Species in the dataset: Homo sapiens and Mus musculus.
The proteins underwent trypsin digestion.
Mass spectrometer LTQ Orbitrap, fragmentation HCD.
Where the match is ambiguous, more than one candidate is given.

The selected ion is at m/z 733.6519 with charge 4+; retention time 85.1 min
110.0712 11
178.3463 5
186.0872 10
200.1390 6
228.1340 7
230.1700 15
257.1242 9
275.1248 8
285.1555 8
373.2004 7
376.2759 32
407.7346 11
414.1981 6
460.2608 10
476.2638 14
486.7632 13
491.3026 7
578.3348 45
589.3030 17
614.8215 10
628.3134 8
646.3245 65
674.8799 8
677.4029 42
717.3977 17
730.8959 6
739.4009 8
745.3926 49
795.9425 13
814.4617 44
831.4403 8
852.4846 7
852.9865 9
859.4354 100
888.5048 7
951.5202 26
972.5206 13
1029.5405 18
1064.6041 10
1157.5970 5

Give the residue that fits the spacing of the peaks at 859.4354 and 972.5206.
Between the peaks lies a gap of 113.0852, matching leucine or isoleucine (L/I), for which the residue mass is 113.0841.

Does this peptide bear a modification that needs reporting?
Yes. What should be reported: a TMT 6/10/11-plex tag on the N-terminus and a TMT 6/10/11-plex tag on K23.

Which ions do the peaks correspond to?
{"y1": 376.2759, "y2": 491.3026, "y3": 578.3348, "y4": 677.4029, "y5": 814.4617, "y5^2": 407.7346, "y6": 951.5202, "y6^2": 476.2638, "y7": 1064.6041, "y10^2": 674.8799, "y11^2": 739.4009, "y12^2": 795.9425, "y13^2": 852.4846, "b2": 460.2608, "b3": 589.3030, "b4": 646.3245, "b5": 745.3926, "b6": 859.4354, "b7": 972.5206, "b8": 1029.5405, "b9": 1157.5970, "b4-H2O": 628.3134, "a5": 717.3977, "a6": 831.4403, "internal GQ": 186.0872, "internal NL-CO": 200.1390, "internal NL": 228.1340, "internal GQA": 257.1242, "internal HH": 275.1248, "internal NLG": 285.1555, "internal LENG": 414.1981, "imm H": 110.0712, "intact tag": 230.1700, "y13^2 isotope": 852.9865}

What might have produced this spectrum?
(tmt)-TEEGVNLGQALLENGIIHHVSDK(tmt)
Probability correct: 0.99
Close rivals: nothing close

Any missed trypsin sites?
No.

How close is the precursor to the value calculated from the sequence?
By calculation the m/z is 733.6540, which means an error of -2.8 ppm.

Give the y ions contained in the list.
y1, y2, y3, y4, y5, y6, y7, y10, y11, y12 and y13.